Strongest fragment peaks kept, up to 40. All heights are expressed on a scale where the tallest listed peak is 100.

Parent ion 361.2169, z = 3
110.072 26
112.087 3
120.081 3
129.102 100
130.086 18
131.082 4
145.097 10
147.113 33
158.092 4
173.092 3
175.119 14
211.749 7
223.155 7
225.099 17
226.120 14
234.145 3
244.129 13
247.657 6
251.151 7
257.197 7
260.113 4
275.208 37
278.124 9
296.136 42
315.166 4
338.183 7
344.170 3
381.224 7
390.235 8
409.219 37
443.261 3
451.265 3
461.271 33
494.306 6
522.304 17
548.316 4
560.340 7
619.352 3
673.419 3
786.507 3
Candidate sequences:
1) ASHILVADKK	0.99
Elemental formula: C48H84N14O14 | Explained intensity: 85% | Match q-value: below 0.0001 | Protein's organism: Bacillus subtilis | Observed mass: 1080.629 Da | Order not shown by the fragments: A1-H3
Ion assignments:
110.072 26 immonium H
112.087 3 n/a
120.081 3 n/a
129.102 100 y1-H2O
130.086 18 y1-NH3
131.082 4 a2
145.097 10 n/a
147.113 33 y1
158.092 4 n/a
173.092 3 n/a
175.119 14 n/a
211.749 7 n/a
223.155 7 internal HI-CO
225.099 17 internal SH
226.120 14 n/a
234.145 3 n/a
244.129 13 internal DK
247.657 6 n/a
251.151 7 internal HI
257.197 7 y2-H2O
260.113 4 n/a
275.208 37 y2
278.124 9 b3-H2O
296.136 42 b3
315.166 4 internal ADK
338.183 7 internal SHI
344.170 3 n/a
381.224 7 a4
390.235 8 y3
409.219 37 b4
443.261 3 y4-H2O
451.265 3 internal SHIL
461.271 33 y4
494.306 6 a5
522.304 17 b5
548.316 4 n/a
560.340 7 y5
619.352 3 n/a
673.419 3 y6
786.507 3 y7

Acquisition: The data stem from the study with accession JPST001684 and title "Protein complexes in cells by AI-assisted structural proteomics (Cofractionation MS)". Derived from Bacillus subtilis subsp. subtilis str. 168. The study maps protein–protein interactions in Bacillus subtilis by combining in-cell crosslinking MS, co-fractionation MS and AlphaFold-Multimer structure prediction. In this co-fractionation dataset, lysates of cells crosslinked in vivo with DSSO and of untreated cells (three replicates each) were separated by size exclusion chromatography and fractions analysed by label-free LC-MS/MS to compare co-elution profiles. The protease used was trypsin. MS/MS acquired on Q Exactive.